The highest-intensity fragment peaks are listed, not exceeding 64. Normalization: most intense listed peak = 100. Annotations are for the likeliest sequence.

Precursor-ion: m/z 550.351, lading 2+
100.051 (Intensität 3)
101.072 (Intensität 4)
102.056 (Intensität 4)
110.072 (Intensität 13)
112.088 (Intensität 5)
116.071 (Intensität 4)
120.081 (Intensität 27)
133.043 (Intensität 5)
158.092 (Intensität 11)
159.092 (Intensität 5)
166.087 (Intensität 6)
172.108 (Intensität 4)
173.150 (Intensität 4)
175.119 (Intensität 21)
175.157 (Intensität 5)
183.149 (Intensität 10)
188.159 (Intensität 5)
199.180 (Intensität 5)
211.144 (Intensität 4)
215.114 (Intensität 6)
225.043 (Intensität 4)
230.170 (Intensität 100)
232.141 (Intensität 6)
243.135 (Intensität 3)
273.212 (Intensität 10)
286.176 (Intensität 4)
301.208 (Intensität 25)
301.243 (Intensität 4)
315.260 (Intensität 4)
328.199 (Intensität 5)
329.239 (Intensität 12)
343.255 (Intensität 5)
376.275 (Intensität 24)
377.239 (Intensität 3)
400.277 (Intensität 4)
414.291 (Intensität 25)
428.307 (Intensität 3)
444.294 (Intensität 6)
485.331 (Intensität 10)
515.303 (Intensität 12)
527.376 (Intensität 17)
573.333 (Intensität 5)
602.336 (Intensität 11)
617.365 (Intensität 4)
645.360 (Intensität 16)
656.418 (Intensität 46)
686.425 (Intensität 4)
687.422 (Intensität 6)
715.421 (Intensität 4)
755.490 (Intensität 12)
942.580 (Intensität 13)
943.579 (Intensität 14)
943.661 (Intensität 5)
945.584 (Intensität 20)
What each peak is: 102.056 [immonium E], 112.088 [immonium R-17], 158.092 [y1-17], 175.119 [y1], 215.114 [y2-17], 230.170 [tag ion], 232.141 [y2], 273.212 [a1], 301.208 [b1], 328.199 [y3-17], 414.291 [b2], 444.294 [y4], 527.376 [b3], 573.333 [y5], 656.418 [b4], 686.425 [y6], 755.490 [b5]
Possible sequences:
- [TMT6plex]-ALIEVLGR (prob. 99%)
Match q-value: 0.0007; Observed mass: 1098.687 Da; Residues the ladder does not order: none

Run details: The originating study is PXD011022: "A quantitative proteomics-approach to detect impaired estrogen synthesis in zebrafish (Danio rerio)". Organism of origin: Danio rerio. The sample: material: testis; time: 21 days exposure. Peptides were generated by digestion with trypsin. Note that the instrument was Q Exactive.